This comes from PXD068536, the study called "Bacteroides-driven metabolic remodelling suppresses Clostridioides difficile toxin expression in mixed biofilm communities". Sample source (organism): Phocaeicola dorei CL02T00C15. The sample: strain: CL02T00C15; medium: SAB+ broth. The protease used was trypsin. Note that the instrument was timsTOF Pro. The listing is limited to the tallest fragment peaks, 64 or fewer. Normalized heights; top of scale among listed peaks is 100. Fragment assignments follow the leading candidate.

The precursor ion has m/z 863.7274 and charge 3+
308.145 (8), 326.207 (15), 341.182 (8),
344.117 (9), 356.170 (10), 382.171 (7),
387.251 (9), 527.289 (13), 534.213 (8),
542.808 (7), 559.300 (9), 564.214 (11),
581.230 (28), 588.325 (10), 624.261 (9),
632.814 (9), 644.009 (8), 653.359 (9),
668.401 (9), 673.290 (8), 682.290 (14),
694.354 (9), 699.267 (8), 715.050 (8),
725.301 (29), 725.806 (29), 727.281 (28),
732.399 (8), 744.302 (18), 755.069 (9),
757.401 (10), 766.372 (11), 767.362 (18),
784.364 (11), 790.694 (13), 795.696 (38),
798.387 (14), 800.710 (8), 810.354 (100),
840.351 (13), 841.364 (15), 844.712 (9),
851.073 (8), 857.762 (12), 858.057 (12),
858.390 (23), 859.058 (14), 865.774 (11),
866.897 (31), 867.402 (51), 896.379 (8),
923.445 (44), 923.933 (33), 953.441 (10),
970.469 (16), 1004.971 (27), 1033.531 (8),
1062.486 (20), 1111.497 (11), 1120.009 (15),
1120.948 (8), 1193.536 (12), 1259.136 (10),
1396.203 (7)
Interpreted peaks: 725.30 = y12²⁺, 810.35 = y14²⁺, 866.90 = y15²⁺, 923.45 = y16²⁺, 1004.97 = y17²⁺, 1062.49 = y18²⁺, 795.70 = y20³⁺, 581.23 = b5, 744.30 = b6, 970.47 = b8, 858.39 = y15-NH3²⁺, 564.21 = b5-NH3, 727.28 = b6-NH3, 840.35 = b7-NH3, 953.44 = b8-NH3, 858.06 = p-NH3³⁺, 344.12 = int. DNN, 725.81 = y12²⁺ 13C, 867.40 = y15²⁺ 13C
Match: GFFNDYLLGLSDQAEDNNHYTR - strong
Elemental formula: C114H161N31O39
Precursor mass error: +1.4 ppm
Backbone bonds with an ion: 7 of 21
Observed mass: 2588.160 Da
Stretches of unproven order: G1-F2, F3-N4, G9-L10, S11-R22